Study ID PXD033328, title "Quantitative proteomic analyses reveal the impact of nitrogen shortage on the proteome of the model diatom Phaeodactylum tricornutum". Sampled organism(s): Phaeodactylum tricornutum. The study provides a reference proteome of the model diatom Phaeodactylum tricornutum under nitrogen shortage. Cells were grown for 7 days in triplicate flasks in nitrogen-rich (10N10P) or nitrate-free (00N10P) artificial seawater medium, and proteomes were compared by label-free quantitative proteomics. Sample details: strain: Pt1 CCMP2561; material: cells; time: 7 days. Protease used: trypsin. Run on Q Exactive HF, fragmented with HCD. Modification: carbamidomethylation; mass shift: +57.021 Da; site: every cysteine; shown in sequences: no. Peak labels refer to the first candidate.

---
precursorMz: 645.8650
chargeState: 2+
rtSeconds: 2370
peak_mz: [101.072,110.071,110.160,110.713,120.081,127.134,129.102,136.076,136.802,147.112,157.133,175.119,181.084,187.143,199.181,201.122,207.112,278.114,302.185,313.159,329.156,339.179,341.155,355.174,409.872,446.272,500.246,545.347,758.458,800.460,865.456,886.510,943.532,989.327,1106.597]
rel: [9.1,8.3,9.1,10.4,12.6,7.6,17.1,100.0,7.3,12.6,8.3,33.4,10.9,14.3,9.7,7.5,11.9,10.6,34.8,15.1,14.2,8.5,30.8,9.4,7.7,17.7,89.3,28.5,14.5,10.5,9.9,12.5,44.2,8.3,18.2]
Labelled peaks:
  136.076 imm. Y
  943.532 y10
  175.119 y1
  545.347 y5
  1106.597 y11
  446.272 y4
  758.458 y7
  886.510 y9
  278.114 int YGG
  157.133 a2
  201.122 int VT
Candidate peptides:
* LAYGGANVVVTAR: 0.99
Modified residues: none
Chemical formula: C57H95N17O17
Monoisotopic mass: 1289.7092 Da
Mass error: +4.8 ppm
Cleavages seen: 7 of 12
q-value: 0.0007